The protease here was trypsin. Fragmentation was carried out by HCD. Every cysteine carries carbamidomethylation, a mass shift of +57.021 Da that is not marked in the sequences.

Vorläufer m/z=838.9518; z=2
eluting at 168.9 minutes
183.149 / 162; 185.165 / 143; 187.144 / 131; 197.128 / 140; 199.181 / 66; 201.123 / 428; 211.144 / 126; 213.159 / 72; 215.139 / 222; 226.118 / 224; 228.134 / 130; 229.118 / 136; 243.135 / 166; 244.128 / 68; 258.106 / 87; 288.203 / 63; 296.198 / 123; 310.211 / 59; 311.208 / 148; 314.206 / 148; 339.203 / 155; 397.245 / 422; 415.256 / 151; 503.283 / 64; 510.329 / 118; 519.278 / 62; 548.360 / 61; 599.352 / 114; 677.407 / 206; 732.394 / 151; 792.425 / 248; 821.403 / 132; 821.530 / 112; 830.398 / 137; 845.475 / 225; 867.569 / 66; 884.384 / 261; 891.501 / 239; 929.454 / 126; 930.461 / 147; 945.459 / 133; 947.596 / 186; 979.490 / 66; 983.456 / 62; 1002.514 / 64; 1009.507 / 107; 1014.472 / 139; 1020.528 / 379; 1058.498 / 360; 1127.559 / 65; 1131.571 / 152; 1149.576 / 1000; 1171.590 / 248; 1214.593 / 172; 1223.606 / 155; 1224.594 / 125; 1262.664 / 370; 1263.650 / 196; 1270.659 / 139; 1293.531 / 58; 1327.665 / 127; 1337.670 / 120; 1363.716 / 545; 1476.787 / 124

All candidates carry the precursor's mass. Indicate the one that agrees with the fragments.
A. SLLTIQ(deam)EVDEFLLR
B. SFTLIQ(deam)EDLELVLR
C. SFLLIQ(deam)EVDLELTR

Answer: A

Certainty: highly likely
Fragment ions: 1149.576 -> y9, 1363.716 -> y11, 201.123 -> b2, 397.245 -> b4-H2O, 1020.528 -> y8, 1262.664 -> y10, 792.425 -> y6, 891.501 -> y7, 215.139 -> int. LT, 677.407 -> y5, 243.135 -> int. IQ(deam), 1131.571 -> y9-H2O, 415.256 -> b4, 314.206 -> b3, 197.128 -> int. LT-H2O, 229.118 -> int. EV, 187.144 -> int. LT-CO, 1476.787 -> y12, 296.198 -> b3-H2O, 510.329 -> b5-H2O, 1002.514 -> y8-H2O, 503.283 -> int. EFLL, 288.203 -> y2, 548.360 -> y4